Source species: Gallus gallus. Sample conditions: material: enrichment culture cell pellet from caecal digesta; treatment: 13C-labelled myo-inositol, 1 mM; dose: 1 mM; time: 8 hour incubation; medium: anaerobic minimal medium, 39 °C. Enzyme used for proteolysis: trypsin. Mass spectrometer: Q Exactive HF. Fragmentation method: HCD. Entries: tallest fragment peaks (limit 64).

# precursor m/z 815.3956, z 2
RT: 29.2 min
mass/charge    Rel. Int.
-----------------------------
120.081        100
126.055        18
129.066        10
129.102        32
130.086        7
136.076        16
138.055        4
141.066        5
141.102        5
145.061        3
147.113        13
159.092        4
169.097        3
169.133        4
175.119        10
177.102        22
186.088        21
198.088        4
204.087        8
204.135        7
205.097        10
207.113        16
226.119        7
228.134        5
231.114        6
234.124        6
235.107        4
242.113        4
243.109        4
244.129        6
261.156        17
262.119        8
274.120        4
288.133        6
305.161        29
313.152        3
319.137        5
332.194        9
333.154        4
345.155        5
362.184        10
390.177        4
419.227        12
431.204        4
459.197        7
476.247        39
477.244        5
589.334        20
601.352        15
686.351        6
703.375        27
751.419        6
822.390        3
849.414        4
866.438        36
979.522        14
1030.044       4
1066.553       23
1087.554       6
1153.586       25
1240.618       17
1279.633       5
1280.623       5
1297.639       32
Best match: AGGFGSSSLYNLGSANK
Est. probability: 99%
Modified residues: none
Chemical formula: C70H108N20O25
Monoisotopic mass: 1628.7794 Da
Bonds covered: 15 of 16
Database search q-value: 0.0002
Order not fixed by the main ion series: A1-G2
Annotation: [(120.081, "imm(F)"), (476.247, "y(5)"), (866.438, "y(8)"), (129.102, "y(1)-H2O"), (1297.639, "y(13)"), (305.161, "a(4)"), (703.375, "y(7)"), (1153.586, "y(11)"), (1066.553, "y(10)"), (177.102, "int GF-CO"), (186.088, "b(3)"), (589.334, "y(6)"), (261.156, "y(2)"), (1240.618, "y(12)"), (136.076, "imm(Y)"), (979.522, "y(9)"), (147.113, "y(1)"), (419.227, "y(4)"), (205.097, "int GF"), (129.066, "b(2)"), (362.184, "a(5)"), (332.194, "y(3)"), (262.119, "int GGF"), (459.197, "b(6)-H2O"), (130.086, "y(1)-NH3"), (244.129, "y(2)-NH3"), (686.351, "y(7)-NH3"), (228.134, "int NL"), (1280.623, "y(13)-NH3"), (1279.633, "y(13)-H2O"), (849.414, "y(8)-NH3"), (333.154, "b(4)"), (390.177, "b(5)"), (145.061, "int GS")]